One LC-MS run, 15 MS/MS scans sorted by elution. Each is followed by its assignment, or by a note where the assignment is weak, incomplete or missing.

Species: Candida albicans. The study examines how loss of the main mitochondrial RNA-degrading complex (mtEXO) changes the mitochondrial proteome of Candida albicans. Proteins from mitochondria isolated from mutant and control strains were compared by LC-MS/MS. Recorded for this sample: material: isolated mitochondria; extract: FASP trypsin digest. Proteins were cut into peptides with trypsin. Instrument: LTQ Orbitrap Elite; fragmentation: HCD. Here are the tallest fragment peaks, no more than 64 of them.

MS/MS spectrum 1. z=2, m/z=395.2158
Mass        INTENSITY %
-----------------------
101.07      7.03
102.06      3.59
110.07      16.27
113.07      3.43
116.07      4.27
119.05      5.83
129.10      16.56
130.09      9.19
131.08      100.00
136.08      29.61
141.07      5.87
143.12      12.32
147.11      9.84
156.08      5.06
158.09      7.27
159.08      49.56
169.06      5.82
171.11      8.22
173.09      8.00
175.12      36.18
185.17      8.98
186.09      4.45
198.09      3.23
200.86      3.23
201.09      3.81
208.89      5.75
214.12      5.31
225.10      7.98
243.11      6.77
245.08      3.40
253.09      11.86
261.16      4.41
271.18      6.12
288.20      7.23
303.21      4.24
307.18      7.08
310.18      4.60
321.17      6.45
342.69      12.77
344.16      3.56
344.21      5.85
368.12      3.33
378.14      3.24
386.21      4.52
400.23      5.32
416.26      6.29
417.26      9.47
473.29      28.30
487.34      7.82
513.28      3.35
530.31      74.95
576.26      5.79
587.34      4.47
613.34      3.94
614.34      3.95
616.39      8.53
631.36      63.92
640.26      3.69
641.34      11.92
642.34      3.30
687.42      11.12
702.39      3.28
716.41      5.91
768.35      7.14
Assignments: y1 +R 175.12 | y2 +L 288.20 | y4 +GQ 473.29 | y5 +G 530.31 | y6 +T 631.36 | y7 +A 702.39 | b2 +SA 159.08 | y1-17 158.09 | y2-17 271.18 | y5-17 513.28 | y6-18 613.34 | y6-18^2 307.18 | y7-18^2 342.69 | b2-18 141.07 | a2 131.08 | prec-18^2 386.21 | int(AT) 173.09 | int(GQ) 186.09 | int(GGQ) 243.11 | int(TGGQ) 344.16 | Q immonium 101.07
Peptide call: SATGGQLR (prob. 0.99)
Chemical formula: C31H56N12O12 | Precursor mass error: +3.8 ppm | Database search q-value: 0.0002 | Precursor neutral mass: 788.417 Da

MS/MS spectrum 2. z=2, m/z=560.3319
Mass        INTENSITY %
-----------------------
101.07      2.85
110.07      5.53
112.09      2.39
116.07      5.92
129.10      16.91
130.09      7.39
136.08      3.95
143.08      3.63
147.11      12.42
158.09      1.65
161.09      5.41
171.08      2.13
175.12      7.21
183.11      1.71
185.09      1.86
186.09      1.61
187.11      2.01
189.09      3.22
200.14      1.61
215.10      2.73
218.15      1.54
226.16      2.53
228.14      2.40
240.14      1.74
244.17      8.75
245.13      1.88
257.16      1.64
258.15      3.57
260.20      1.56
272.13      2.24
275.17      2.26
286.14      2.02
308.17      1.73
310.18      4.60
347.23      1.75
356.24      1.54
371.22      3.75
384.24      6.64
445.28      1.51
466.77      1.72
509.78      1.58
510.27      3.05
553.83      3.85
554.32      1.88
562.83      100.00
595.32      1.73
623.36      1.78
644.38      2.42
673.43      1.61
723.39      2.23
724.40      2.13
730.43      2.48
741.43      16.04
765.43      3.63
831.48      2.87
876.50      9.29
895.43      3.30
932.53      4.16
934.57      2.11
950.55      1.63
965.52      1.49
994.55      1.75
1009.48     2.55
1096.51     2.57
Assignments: y1 +K 147.11 | y2 +P 244.17 | b2 +KQ 257.16 | b8 876.50 | y1-18 129.10 | y1-17 130.09 | y2-18 226.16 | b2-17 240.14 | b5-17 554.32 | Q immonium 101.07
Peptide call: KQVSKTFGPK (prob. 0.65)
Precursor neutral mass: 1118.649 Da

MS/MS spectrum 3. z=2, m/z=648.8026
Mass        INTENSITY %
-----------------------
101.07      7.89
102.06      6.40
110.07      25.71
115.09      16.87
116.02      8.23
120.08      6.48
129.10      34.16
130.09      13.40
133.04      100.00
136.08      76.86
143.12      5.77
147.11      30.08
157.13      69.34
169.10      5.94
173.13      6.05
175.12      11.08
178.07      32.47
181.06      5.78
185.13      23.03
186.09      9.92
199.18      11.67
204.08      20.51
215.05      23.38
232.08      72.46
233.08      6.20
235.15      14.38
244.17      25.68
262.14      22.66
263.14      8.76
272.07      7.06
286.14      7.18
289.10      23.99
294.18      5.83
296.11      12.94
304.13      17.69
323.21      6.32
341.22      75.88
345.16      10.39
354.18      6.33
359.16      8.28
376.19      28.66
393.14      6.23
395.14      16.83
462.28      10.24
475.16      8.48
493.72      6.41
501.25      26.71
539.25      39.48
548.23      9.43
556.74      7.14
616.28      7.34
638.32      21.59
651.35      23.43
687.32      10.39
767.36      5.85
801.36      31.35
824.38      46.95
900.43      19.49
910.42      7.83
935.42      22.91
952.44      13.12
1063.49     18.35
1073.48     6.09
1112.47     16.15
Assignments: y1 +K 147.11 | y2 +D 262.14 | y3 +N 376.19 | y4 +Y 539.25 | y5 +V 638.32 | y6 +E 767.36 | y7 +G 824.38 | y8 +Q 952.44 | y9 +C[Carbamidomethyl] 1112.47 | y9^2 556.74 | b2 +AL 185.13 | b3 +C[Carbamidomethyl] 345.16 | y1-18 129.10 | y1-17 130.09 | y3-17 359.16 | y8-17 935.42 | y9-17^2 548.23 | a2 157.13 | int(GEV) 286.14 | int(YND) 393.14 | int(C[Carbamidomethyl]QGE) 475.16 | Q immonium 101.07 | E immonium 102.06 | C(cam) immonium 133.04 | Y immonium 136.08
Peptide call: ALC[Carbamidomethyl]QGEVYNDK (prob. 0.99)
Chemical formula: C54H85N15O20S | Precursor mass error: +7.0 ppm | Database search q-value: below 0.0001 | Precursor neutral mass: 1295.591 Da
Probable co-eluting peptide: AC[Carbamidomethyl]YVNADC[Carbamidomethyl]PPK, 2+, precursor 647.78. Ions: b2 232.08 | y2 244.17 | y3 341.22 | b3 395.14 | y4 501.25 | y5 616.28 | y6 687.32 | y7 801.36 | y8 900.43 | y9 1063.49

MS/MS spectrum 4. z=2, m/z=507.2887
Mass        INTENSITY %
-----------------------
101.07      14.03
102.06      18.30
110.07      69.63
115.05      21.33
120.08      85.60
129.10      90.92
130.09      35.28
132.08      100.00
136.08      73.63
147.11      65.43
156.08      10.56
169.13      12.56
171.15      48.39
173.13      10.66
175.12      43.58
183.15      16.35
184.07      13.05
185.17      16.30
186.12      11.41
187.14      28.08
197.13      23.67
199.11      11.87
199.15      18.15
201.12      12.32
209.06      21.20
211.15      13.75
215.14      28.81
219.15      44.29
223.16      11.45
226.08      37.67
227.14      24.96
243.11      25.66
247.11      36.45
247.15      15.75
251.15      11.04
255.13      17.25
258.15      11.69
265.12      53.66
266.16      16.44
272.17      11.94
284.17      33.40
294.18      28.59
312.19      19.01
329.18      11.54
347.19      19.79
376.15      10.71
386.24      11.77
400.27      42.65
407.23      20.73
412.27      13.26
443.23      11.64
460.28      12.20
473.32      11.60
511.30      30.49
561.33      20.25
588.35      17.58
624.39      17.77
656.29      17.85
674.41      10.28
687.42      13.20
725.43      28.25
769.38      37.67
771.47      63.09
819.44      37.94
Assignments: y1 +K 147.11 | y3 +AE 347.19 | y4 +L 460.28 | y5 +T 561.33 | y6 +L 674.41 | y7 +P 771.47 | y7^2 386.24 | b2 +NQ 243.11 | y1-18 129.10 | y1-17 130.09 | y2-18 258.15 | y3-18 329.18 | b2-17 226.08 | Q immonium 101.07 | E immonium 102.06
Peptide call: NQPLTLAEK (prob. 0.99)
Chemical formula: C44H76N12O15 | Precursor mass error: +7.4 ppm | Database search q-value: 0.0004 | Precursor neutral mass: 1012.563 Da

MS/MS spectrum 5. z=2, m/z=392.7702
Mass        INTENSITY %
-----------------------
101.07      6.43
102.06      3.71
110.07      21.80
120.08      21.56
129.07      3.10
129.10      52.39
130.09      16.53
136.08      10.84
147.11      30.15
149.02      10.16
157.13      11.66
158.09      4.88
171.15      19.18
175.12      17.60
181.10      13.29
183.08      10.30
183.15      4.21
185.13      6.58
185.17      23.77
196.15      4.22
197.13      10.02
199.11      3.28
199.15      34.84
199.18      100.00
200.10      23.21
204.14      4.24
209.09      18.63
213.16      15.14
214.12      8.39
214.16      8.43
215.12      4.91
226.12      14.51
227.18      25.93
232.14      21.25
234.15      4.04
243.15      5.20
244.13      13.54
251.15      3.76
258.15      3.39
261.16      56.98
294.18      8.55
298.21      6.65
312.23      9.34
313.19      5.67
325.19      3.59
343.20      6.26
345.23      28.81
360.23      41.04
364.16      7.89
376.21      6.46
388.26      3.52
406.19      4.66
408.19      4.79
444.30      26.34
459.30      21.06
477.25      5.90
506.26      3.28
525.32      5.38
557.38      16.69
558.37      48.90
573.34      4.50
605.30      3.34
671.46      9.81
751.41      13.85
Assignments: y1 +K 147.11 | y2 +N 261.16 | y3 +V 360.23 | y4 +V 459.30 | y5 +V 558.37 | y6 +I 671.46 | b2 +II 227.18 | y1-18 129.10 | y1-17 130.09 | y2-18 243.15 | y2-17 244.13 | y3-17 343.20 | a2 199.18 | int(VVV) 298.21 | int(IVV) 312.23
Peptide call: IIVVVNK (prob. 0.99)
Chemical formula: C37H69N9O9 | Precursor mass error: +5.1 ppm | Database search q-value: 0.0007 | Precursor neutral mass: 783.526 Da
Probable co-eluting peptide: IAQLPEHLQK, 3+, precursor 392.90. Ions: b2 185.13 | b3 313.19 | y3 388.26 | y4 525.32 | y6 751.41

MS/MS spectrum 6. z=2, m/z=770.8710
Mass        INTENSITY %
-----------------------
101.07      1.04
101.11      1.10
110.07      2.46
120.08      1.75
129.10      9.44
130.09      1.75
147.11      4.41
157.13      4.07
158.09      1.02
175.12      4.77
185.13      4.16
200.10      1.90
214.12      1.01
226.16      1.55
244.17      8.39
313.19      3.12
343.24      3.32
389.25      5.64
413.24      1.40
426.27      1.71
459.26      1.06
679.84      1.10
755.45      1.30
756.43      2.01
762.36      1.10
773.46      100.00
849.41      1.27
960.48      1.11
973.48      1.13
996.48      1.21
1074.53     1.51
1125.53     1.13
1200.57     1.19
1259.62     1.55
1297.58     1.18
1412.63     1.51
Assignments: y1 +K 147.11 | y2 +P 244.17 | y4 +SQ 459.26 | y7 +FNE 849.41 | y8 +F 996.48 | y9 +E 1125.53 | y12 +SEA 1412.63 | b11 1297.58 | y1-18 129.10 | y1-17 130.09 | y2-18 226.16 | a1 101.11 | prec-17^2 762.36 | Q immonium 101.07 | F immonium 120.08
Peptide call: KSEAEFFNESQPK (prob. 0.90)
Chemical formula: C68H101N17O24 | Precursor mass error: +4.5 ppm | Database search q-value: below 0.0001 | Precursor neutral mass: 1539.727 Da

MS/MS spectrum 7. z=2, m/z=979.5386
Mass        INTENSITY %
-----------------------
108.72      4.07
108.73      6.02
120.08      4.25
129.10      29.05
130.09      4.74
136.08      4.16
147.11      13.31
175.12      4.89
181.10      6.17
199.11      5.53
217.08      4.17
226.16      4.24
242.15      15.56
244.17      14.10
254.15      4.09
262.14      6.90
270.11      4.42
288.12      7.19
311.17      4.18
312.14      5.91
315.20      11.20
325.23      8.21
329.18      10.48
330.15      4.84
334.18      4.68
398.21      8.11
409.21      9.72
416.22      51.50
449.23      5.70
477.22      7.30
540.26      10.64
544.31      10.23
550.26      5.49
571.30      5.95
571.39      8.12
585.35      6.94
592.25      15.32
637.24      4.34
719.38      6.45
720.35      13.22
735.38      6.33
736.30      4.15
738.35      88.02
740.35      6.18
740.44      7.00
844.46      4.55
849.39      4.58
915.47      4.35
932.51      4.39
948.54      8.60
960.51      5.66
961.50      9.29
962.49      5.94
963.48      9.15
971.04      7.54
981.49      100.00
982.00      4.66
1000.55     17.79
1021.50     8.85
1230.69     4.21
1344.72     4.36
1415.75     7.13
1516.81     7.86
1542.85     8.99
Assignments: y1 +K 147.11 | y2 +D 262.14 | y4 +PG 416.22 | y5 +K 544.31 | y9 1000.55 | y12 +DTK 1344.72 | y13 +A 1415.75 | y14 +T 1516.81 | b4 329.18 | b15 1542.85 | y1-18 129.10 | y1-17 130.09 | y4-18 398.21 | b3-18 254.15 | b4-18 311.17 | a3 244.17 | int(PGD) 270.11 | int(TAD) 288.12 | int(PVK) 325.23 | int(PYPVK) 585.35 | Y immonium 136.08
Peptide call: ASLGLTADTKPYPVKPGDK (prob. 0.99)
Chemical formula: C88H144N22O28 | Precursor mass error: +5.4 ppm | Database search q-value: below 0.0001 | Precursor neutral mass: 1957.063 Da

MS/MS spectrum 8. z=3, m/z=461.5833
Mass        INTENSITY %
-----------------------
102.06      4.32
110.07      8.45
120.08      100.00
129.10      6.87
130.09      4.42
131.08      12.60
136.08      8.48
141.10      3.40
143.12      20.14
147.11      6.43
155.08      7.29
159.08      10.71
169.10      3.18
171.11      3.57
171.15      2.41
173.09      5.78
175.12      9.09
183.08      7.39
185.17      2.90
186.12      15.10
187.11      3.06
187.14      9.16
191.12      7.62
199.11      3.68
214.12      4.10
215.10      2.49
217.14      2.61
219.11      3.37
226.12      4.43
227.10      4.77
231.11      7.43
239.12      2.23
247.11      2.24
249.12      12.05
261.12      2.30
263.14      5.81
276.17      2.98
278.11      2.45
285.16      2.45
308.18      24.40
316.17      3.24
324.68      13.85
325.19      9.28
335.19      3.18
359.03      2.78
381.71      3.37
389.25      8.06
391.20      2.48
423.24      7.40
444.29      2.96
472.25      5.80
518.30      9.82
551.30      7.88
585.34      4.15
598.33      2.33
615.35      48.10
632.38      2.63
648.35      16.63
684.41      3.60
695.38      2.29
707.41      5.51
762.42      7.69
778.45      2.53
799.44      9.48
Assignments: y1 +K 147.11 | y3 +TS 335.19 | y4 +H 472.25 | y5 +L 585.34 | y6 +V 684.41 | y7 +D 799.44 | y1-18 129.10 | y1-17 130.09 | b2-18 183.08 | a1 102.06 | a2 173.09 | H immonium 110.07
Peptide call: EAGINVDVLHTSK (prob. 0.90)
Chemical formula: C59H99N17O21 | Precursor mass error: +5.7 ppm | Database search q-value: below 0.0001 | Precursor neutral mass: 1381.728 Da

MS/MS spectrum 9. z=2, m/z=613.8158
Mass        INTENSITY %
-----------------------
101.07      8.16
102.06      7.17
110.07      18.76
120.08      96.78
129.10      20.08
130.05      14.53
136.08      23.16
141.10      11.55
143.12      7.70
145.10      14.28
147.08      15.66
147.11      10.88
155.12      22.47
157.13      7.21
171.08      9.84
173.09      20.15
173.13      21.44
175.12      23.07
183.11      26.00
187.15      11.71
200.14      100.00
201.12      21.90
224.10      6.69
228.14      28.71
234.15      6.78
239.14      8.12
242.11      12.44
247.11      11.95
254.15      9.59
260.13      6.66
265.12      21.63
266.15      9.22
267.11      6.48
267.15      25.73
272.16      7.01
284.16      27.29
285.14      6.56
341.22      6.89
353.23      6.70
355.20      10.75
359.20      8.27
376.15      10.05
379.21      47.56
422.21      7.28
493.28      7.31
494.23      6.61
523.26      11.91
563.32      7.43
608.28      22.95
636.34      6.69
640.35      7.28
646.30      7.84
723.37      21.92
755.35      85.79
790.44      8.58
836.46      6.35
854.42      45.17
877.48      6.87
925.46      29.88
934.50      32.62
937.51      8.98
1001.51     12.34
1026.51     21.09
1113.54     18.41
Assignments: y1 +R 175.12 | y3 +GF 379.21 | y4 +D 494.23 | y5 +N 608.28 | y6 +F 755.35 | y7 +V 854.42 | y8 +A 925.46 | y9 +T 1026.51 | y10 +S 1113.54 | b2 +LS 201.12 | b2-18 183.11 | b3-18 284.16 | b4-18 355.20 | a2 173.13 | int(TA-28) 145.10 | int(TA) 173.09 | int(STA-18) 242.11 | int(TAV-18) 254.15 | int(STA) 260.13 | int(TAV) 272.16 | int(STAV) 359.20 | F immonium 120.08
Peptide call: LSTAVFNDGFR (prob. 0.99)
Chemical formula: C55H83N15O17 | Precursor mass error: +6.4 ppm | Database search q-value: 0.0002 | Precursor neutral mass: 1225.617 Da

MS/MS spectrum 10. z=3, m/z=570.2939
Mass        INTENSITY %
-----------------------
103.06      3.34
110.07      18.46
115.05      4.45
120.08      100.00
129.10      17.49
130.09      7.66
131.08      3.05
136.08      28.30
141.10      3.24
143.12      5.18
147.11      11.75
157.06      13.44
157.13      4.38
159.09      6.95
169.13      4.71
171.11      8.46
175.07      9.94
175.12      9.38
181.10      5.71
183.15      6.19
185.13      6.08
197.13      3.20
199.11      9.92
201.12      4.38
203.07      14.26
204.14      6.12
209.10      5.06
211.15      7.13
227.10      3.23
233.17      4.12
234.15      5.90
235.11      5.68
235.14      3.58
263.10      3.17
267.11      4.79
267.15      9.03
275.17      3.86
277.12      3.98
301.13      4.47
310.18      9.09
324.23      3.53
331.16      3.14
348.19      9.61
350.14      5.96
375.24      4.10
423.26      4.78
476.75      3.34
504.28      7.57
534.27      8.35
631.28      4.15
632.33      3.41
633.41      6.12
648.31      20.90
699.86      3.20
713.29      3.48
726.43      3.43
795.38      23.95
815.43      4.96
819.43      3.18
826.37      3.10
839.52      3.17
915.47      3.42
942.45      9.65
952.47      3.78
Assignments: y1 +K 147.11 | y2 +Y 310.18 | y3 +L 423.26 | y5 +PL 633.41 | b2 +LP 211.15 | b7 826.37 | y1-18 129.10 | y1-17 130.09 | a2 183.15 | int(PLL) 324.23 | int(PFHSED) 713.29 | H immonium 110.07 | F immonium 120.08 | Y immonium 136.08
Peptide call: LPFHSEDYSPLLYK (prob. 0.90)
Chemical formula: C82H117N17O23 | Precursor mass error: +5.3 ppm | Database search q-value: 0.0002 | Precursor neutral mass: 1707.860 Da

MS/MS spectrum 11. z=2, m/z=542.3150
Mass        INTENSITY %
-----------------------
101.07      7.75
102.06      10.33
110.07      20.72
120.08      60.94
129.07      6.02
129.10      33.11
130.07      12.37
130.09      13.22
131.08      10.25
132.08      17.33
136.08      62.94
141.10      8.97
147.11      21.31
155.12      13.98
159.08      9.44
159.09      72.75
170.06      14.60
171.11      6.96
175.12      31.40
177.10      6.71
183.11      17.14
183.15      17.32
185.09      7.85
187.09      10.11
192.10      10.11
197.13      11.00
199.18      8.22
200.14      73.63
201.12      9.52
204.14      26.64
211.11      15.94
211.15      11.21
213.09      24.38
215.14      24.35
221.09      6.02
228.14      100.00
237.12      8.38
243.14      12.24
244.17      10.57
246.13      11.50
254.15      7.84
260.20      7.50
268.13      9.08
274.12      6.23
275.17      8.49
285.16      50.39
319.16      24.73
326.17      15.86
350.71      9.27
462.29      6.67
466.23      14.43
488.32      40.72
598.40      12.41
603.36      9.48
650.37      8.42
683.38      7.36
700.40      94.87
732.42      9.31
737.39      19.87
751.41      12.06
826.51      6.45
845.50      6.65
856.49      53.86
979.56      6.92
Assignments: y1 +R 175.12 | y4 +LSL 488.32 | y6 +PD 700.40 | y6^2 350.71 | y8 +GV 856.49 | b2 +NL 228.14 | b3 +G 285.16 | y6-17 683.38 | b2-17 211.11 | b3-17 268.13 | a2 200.14 | int(GVP) 254.15 | int(PDL) 326.17
Peptide call: NLGVPDLSLR (prob. 0.99)
Chemical formula: C47H82N14O15 | Precursor mass error: +6.5 ppm | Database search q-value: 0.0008 | Precursor neutral mass: 1082.615 Da

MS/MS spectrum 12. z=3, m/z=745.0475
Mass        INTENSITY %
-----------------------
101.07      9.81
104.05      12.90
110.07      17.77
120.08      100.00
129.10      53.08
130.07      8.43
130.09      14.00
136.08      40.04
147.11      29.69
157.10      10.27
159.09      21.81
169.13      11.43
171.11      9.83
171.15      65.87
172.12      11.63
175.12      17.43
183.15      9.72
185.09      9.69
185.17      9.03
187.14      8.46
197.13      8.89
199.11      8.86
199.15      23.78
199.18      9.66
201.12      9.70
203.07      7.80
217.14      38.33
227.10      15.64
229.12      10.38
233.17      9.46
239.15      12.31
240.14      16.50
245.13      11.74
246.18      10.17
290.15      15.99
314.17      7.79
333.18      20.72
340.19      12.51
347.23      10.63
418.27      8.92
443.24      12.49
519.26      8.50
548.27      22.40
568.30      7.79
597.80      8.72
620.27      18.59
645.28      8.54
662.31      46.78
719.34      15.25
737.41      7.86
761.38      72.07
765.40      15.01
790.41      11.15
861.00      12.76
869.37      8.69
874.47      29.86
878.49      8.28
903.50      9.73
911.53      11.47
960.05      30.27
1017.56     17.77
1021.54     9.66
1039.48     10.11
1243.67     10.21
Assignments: y1 +K 147.11 | y3 +GE 333.18 | y5 +SQ 548.27 | y6 +N 662.31 | y7 +V 761.38 | y8 +I 874.47 | y9 +F 1021.54 | b3 +QKW 443.24 | y1-18 129.10 | y1-17 130.09 | y6-17 645.28 | b2-18 239.15 | b2-17 240.14 | b6-17 765.40 | b10-18^2 597.80 | a1 101.07 | int(PE-28) 199.11 | int(LD-28) 201.12 | int(DS) 203.07 | int(PE) 227.10 | int(LD) 229.12 | int(PEL) 340.19 | int(PELLD) 568.30 | F immonium 120.08 | W immonium 159.09
Peptide call: QKWPELLDSDFIVNSQGEK (prob. 0.90)
Chemical formula: C100H153N25O33 | Precursor mass error: +6.4 ppm | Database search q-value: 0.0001 | Precursor neutral mass: 2232.121 Da

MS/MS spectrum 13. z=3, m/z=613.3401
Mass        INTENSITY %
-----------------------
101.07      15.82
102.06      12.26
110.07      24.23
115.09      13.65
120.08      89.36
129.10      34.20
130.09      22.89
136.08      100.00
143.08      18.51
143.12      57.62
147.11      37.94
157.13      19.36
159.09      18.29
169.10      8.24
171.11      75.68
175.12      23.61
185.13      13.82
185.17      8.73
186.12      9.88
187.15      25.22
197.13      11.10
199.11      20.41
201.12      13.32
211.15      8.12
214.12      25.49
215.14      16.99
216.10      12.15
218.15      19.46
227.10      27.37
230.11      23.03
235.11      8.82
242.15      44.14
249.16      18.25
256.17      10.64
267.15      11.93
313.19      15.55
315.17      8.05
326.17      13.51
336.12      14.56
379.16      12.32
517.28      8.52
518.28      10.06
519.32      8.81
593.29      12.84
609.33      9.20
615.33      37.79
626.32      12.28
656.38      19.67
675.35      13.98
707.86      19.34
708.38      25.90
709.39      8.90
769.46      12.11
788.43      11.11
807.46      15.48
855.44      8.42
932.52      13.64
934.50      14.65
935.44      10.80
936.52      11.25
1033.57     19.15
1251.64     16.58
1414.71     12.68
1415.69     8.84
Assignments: y1 +K 147.11 | y5 609.33 | y7 +VV 807.46 | y8 +E 936.52 | y9 +P 1033.57 | y9^2 517.28 | b2 +TL 215.14 | b5 +TNY 593.29 | y1-18 129.10 | y1-17 130.09 | b2-18 197.13 | b7-17 788.43 | a2 187.15 | int(VPE) 326.17 | int(TNY) 379.16 | E immonium 102.06 | Y immonium 136.08
Peptide call: TLTNYIVPEVVDAYIK (prob. 0.90)
Chemical formula: C86H136N18O26 | Precursor mass error: +6.1 ppm | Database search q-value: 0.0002 | Precursor neutral mass: 1836.998 Da
Probable co-eluting peptide: VAAAIYGDFYLHSTIAK, 3+, precursor 614.00. Ions: b2 171.11 | y2 218.15 | b3 242.15 | b4 313.19 | y5 519.32 | y6 656.38 | y7 769.46 | y8 932.52 | y11 1251.64 | y12 1414.71

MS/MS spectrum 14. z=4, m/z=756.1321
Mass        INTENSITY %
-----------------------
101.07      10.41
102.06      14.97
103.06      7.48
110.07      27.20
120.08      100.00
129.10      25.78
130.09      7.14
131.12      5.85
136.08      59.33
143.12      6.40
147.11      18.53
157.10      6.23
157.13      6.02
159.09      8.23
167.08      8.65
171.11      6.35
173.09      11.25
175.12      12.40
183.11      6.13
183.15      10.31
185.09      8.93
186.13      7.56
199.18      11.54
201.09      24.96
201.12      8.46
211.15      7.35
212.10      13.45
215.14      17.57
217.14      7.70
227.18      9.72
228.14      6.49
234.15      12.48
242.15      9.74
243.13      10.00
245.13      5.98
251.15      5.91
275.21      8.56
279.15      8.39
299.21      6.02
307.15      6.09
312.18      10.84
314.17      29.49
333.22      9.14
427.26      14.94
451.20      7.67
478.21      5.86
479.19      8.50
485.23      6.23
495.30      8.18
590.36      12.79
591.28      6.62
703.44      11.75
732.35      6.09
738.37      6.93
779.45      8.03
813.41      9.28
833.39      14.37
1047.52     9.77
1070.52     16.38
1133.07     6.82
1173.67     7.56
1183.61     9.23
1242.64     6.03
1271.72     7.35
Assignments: y1 +R 175.12 | y2 +H 312.18 | y6 732.35 | y7 +T 833.39 | y9 +TI 1047.52 | b3 +KAV 299.21 | b5^2 +PS 242.15 | b2-17 183.11 | Q immonium 101.07 | E immonium 102.06 | H immonium 110.07 | F immonium 120.08
Peptide call: KAVPSEVNEQGFVFDDVITITGTFDHR (prob. 0.90)
Chemical formula: C135H205N35O44 | Precursor mass error: +3.7 ppm | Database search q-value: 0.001 | Precursor neutral mass: 3020.499 Da

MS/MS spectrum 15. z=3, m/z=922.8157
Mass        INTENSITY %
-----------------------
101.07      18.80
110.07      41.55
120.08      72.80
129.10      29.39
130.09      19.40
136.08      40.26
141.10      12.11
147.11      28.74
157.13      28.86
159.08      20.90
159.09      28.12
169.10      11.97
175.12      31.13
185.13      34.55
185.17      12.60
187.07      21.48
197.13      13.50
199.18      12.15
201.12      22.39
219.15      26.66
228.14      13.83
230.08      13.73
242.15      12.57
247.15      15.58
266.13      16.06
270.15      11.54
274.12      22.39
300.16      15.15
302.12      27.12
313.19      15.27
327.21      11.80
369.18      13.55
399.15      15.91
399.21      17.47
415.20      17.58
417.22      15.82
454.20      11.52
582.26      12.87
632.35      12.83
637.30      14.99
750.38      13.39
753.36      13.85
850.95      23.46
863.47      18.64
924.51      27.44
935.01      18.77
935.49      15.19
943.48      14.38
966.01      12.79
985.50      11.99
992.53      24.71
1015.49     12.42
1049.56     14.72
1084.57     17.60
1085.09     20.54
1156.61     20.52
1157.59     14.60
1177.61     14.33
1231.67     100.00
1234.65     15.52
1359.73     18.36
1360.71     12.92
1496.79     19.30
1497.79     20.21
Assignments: y1 +R 175.12 | y5 637.30 | y6 +L 750.38 | y7 +L 863.47 | y11 1231.67 | y12 +Q 1359.73 | y13 +H 1496.79 | y17^2 992.53 | b2 +LA 185.13 | b3 +D 300.16 | b5-17 454.20 | b6-17 582.26 | b18-18^2 943.48 | b22-18^2 1156.61 | a2 157.13 | int(QAI) 313.19 | Q immonium 101.07 | H immonium 110.07 | F immonium 120.08 | y13 iso1 1497.79
Peptide call: LADNGQAILC[Carbamidomethyl]TIHQPSAILLAEFDR (prob. 0.90)
Chemical formula: C121H196N34O38S | Precursor mass error: +3.0 ppm | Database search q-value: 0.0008 | Precursor neutral mass: 2765.425 Da